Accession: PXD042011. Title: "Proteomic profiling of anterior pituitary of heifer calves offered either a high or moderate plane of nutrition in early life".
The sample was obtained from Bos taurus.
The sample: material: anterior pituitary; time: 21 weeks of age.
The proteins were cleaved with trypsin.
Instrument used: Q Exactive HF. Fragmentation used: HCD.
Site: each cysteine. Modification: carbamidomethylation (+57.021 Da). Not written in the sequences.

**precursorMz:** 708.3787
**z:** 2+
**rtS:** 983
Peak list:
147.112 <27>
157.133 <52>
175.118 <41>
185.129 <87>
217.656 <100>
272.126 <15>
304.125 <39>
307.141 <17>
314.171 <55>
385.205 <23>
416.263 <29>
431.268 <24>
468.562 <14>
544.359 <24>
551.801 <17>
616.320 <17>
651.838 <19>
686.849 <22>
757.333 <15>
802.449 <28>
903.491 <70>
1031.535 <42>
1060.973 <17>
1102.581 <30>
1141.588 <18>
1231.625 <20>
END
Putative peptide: LAEAQTEELRQK
ID confidence: high, 99%
Chemical formula: C59H102N18O22 | Monoisotopic mass: 1414.7416 Da | Share of listed intensity explained: 66% | Backbone bonds with an ion: 10 of 11 | Protein: Diablo IAP-binding mitochondrial protein (DIABLO, A0AAA9T9X9) | Position in protein: 254-265 | Protein's organism: Bos taurus
Labelled peaks: 185.129 is b2; 903.491 is y7; 314.171 is b3; 157.133 is a2; 1031.535 is y8; 1102.581 is y9; 802.449 is y6; 147.112 is y1; 544.359 is y4; 431.268 is y3; 385.205 is b4; 1231.625 is y10; 651.838 is y11^2; 1141.588 is b10; 551.801 is y9^2; 616.320 is y10^2; 272.126 is internal-AEA